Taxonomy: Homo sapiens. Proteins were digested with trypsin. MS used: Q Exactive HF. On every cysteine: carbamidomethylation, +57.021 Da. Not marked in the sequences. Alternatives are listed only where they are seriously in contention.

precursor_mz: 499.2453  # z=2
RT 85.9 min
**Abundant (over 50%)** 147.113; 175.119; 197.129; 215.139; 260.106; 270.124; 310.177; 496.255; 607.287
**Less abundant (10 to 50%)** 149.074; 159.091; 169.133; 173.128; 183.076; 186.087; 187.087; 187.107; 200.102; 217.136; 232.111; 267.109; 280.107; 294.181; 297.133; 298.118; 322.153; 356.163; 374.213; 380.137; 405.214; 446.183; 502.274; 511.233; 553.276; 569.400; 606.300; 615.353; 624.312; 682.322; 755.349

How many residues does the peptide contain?
Its length is 7 residues.

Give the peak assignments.
y1 = 147.113, Imm-W = 159.091, a2 = 215.139, y2 = 310.177, b3-H2O = 356.163, internal MQW = 446.183, y3 = 496.255, y4-H2O = 606.300, y4-NH3 = 607.287, y4 = 624.312, y5 = 755.349

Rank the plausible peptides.
ELMQWYK
Chance of being right: 99%
Also possible: none found

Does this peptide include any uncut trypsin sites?
None present.